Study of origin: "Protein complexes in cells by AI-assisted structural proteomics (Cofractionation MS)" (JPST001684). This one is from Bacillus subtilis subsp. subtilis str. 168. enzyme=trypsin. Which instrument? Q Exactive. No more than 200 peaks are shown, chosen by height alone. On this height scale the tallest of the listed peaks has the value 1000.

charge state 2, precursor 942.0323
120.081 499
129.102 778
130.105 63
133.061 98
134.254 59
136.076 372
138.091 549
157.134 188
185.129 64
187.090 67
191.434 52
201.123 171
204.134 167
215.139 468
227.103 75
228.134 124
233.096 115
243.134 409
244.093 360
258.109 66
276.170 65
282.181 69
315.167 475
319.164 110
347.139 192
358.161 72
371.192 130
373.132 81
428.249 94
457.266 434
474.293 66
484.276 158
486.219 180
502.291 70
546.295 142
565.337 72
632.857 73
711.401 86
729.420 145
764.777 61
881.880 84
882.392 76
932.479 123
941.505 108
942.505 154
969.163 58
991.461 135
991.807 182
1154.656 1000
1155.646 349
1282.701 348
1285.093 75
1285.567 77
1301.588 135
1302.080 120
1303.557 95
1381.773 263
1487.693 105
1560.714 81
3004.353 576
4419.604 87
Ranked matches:
  LTSSIVQPIDAIVLNSGR, probable
PTMs: none
Calculated monoisotopic mass: 1882.0524 Da
Cleavages seen: 5 of 17
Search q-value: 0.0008
Protein match: Uncharacterized oxidoreductase YmfI (ymfI, O31767)
Residues: 71-88
Residues the ladder does not order: L1-T2, S3-I5, P8-V13, L14-R18
Assigned peaks: b2 215.139, internal LNS 315.167, b4-H2O 371.192, internal SIVQ 428.249, a5 474.293, b5-H2O 484.276, b5 502.291, y5 546.295, y12-H2O++ 632.857, b7-H2O 711.401, b7 729.420, y11 1154.656, y12 1282.701, y13 1381.773